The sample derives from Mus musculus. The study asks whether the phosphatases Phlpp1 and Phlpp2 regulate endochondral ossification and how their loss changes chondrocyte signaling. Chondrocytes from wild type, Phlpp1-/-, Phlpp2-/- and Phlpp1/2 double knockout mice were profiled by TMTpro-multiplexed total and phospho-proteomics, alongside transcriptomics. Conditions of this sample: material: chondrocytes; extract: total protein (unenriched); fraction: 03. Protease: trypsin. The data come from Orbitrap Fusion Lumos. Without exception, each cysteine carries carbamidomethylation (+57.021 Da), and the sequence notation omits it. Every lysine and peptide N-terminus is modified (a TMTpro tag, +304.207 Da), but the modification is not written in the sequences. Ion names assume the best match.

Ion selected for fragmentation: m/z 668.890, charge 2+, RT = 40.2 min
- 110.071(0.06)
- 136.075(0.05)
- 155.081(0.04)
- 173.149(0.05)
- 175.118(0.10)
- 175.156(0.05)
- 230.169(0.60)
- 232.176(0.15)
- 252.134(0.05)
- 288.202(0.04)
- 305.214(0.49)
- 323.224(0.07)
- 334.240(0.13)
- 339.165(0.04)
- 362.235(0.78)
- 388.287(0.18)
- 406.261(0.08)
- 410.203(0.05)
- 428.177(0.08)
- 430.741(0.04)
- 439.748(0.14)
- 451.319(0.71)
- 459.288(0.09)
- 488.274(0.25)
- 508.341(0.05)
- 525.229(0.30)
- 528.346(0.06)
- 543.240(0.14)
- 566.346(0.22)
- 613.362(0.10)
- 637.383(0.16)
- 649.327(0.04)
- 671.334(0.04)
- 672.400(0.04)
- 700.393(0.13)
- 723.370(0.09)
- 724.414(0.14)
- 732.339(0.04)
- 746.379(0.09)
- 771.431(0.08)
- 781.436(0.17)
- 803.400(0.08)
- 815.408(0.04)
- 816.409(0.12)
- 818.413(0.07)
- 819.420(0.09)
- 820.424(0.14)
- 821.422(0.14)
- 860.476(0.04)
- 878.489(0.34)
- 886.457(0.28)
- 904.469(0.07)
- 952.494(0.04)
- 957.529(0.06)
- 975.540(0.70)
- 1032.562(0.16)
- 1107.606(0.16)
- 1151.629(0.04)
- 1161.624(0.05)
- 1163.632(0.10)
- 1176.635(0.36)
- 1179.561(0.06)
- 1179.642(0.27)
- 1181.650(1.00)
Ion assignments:
m/z 451.319: y1+
m/z 566.346: y2+
m/z 637.383: y3+
m/z 724.414: y4+
m/z 781.436: y5+
m/z 878.489: y6+
m/z 439.748: y6++
m/z 975.540: y7+
m/z 488.274: y7++
m/z 362.235: b1+
m/z 459.288: b2+
m/z 613.362: b4+
m/z 700.393: b5+
m/z 771.431: b6+
m/z 886.457: b7+
m/z 860.476: y6-H2O+
m/z 430.741: y6-H2O++
m/z 957.529: y7-H2O+
m/z 334.240: a1+
m/z 528.346: a3+
m/z 672.400: a5+
m/z 155.081: internal PG
m/z 252.134: internal PPG
m/z 339.165: internal PPGS
m/z 410.203: internal PPGSA
m/z 428.177: internal PGSAD
m/z 525.229: internal PPGSAD
m/z 305.214: whole tag
Call: GPPGSADK (almost certain)
Intensity explained: 54%; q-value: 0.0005; Observed mass: 1335.765 Da